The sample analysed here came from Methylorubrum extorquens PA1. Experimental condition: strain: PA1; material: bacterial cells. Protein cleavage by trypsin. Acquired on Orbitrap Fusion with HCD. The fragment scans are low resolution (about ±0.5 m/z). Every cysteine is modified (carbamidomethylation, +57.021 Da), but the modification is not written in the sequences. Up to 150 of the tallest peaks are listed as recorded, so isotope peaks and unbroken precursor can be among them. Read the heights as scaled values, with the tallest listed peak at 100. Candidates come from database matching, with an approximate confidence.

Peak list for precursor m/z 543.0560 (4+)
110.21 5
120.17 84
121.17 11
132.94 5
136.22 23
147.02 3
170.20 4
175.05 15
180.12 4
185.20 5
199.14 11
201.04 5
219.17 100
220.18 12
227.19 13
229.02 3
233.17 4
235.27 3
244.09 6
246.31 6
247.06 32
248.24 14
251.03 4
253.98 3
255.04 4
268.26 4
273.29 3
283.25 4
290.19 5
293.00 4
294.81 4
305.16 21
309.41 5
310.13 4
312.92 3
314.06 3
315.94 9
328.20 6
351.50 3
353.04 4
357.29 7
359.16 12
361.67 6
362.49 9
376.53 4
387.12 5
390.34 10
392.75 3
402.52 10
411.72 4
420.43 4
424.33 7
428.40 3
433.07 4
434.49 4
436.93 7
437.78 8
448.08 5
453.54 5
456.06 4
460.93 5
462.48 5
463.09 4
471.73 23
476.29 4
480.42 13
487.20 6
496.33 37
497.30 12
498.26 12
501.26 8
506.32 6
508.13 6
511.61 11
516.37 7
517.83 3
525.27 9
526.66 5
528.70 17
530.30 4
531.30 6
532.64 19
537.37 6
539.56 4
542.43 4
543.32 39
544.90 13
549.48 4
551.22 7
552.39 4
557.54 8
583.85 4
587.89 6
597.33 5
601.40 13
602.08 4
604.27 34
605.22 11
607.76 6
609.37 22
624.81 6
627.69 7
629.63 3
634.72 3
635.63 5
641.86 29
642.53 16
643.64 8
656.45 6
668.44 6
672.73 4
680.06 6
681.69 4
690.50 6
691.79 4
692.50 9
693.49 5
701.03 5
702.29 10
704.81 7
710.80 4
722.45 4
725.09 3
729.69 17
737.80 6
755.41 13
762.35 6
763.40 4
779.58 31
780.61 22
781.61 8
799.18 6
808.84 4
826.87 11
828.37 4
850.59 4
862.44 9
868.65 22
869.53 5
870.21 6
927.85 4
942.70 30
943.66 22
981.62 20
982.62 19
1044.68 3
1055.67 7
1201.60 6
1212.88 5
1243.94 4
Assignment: FVLSAGHASMLLYGLLHLAR
How sure: near certain
Lower-ranked matches: none close
Monoisotopic mass: 2168.1929 Da | Share of listed intensity explained: 41% | Protein match: Transketolase (tkt, A0AAX3WE77) | Organism: Methylorubrum extorquens | Neutral mass: 2168.195 Da | Stretches of unproven order: F1-V2, A8-L11
Fragment assignments: [(110.21, "imm(H)"), (120.17, "imm(F)"), (136.22, "imm(Y)"), (175.05, "y1"), (219.17, "a2"), (246.31, "y2"), (247.06, "b2"), (305.16, "y5^2"), (359.16, "y3"), (390.34, "y7^2 or y10^3"), (471.73, "y8^2"), (496.33, "y4"), (497.30, "y4 13C"), (532.64, "y14^3"), (604.27, "y17^3"), (609.37, "y5"), (722.45, "y6"), (729.69, "y13^2"), (755.41, "a8"), (779.58, "y7"), (826.87, "y15^2"), (862.44, "y16^2"), (942.70, "y8"), (943.66, "y8 13C"), (1055.67, "y9")]